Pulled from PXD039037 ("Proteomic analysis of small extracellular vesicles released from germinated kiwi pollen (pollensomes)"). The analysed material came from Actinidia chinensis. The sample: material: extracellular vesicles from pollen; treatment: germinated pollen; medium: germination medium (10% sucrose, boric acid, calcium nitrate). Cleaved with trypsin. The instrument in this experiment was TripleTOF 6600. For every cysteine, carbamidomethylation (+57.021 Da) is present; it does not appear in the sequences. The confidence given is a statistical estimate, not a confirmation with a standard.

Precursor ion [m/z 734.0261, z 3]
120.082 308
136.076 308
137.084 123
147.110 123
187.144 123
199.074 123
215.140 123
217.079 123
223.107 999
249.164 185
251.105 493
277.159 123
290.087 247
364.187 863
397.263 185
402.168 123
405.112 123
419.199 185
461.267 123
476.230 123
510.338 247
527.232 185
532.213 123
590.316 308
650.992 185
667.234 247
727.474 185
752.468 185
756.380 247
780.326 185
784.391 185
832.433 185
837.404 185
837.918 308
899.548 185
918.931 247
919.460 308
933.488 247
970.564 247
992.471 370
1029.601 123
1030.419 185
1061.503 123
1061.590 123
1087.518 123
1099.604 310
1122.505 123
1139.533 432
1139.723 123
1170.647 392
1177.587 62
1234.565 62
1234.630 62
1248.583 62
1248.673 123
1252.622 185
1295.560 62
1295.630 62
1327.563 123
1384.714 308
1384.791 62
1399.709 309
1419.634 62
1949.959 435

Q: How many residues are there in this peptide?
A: It contains 18 residues.

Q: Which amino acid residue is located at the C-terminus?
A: Lysine, symbol K.

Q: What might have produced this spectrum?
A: SYLYCEDVAEAFEIILHK
Confidence: confident

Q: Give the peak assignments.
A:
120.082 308 F immonium
136.076 308 Y immonium
137.084 123 n/a
147.110 123 y(1)
187.144 123 n/a
199.074 123 n/a
215.140 123 n/a
217.079 123 n/a
223.107 999 a(2)
249.164 185 n/a
251.105 493 b(2)
277.159 123 n/a
290.087 247 n/a
364.187 863 b(3)
397.263 185 y(3)
402.168 123 n/a
405.112 123 n/a
419.199 185 n/a
461.267 123 n/a
476.230 123 n/a
510.338 247 y(4)
527.232 185 n/a
532.213 123 n/a
590.316 308 n/a
650.992 185 n/a
667.234 247 n/a
727.474 185 n/a
752.468 185 y(6)
756.380 247 n/a
780.326 185 n/a
784.391 185 n/a
832.433 185 n/a
837.404 185 y(14)^2
837.918 308 n/a
899.548 185 y(7)
918.931 247 y(15)^2
919.460 308 n/a
933.488 247 n/a
970.564 247 y(8)
992.471 370 n/a
1029.601 123 n/a
1030.419 185 b(8)
1061.503 123 n/a
1061.590 123 n/a
1087.518 123 n/a
1099.604 310 y(9)
1122.505 123 n/a
1139.533 432 n/a
1139.723 123 n/a
1170.647 392 y(10)
1177.587 62 n/a
1234.565 62 n/a
1234.630 62 n/a
1248.583 62 n/a
1248.673 123 n/a
1252.622 185 n/a
1295.560 62 n/a
1295.630 62 n/a
1327.563 123 n/a
1384.714 308 n/a
1384.791 62 n/a
1399.709 309 n/a
1419.634 62 n/a
1949.959 435 y(16)

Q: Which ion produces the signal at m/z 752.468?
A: The peak at m/z 752.468 is y(6): the last 6 residues (EIILHK), charge 1+.

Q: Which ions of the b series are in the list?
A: b2, b3 and b8.

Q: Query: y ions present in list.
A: y1, y3, y4, y6, y7, y8, y9, y10, y14, y15 and y16.